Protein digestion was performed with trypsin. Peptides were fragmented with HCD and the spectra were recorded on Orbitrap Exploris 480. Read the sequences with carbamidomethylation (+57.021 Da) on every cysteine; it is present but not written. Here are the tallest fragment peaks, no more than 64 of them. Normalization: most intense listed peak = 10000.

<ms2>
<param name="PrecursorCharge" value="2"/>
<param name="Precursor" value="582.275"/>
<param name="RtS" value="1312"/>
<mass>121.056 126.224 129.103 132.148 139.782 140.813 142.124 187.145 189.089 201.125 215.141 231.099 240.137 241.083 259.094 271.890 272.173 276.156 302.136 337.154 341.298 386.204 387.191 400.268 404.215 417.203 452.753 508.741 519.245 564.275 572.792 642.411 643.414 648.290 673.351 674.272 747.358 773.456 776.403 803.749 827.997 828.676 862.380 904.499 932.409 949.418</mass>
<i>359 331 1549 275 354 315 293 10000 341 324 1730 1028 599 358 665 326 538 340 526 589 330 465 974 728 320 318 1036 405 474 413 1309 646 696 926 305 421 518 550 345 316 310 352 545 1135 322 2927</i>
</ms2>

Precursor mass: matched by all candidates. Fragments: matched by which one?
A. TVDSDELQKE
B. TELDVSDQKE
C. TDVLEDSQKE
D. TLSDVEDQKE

Answer: D
b and y ions matched: 4 for A, 5 for B, 3 for C and 10 for D.

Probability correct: 99%
Explained peaks:
a_2: 187.145
internal LS: 201.125
b_2: 215.141
y_2: 276.156
internal SDV: 302.136
y_3-H2O: 386.204
y_3-NH3: 387.191
y_3: 404.215
b_4: 417.203
b_9²⁺: 508.741
y_4: 519.245
y_5: 648.290
y_6: 747.358
y_7: 862.380
y_8-NH3: 932.409
y_8: 949.418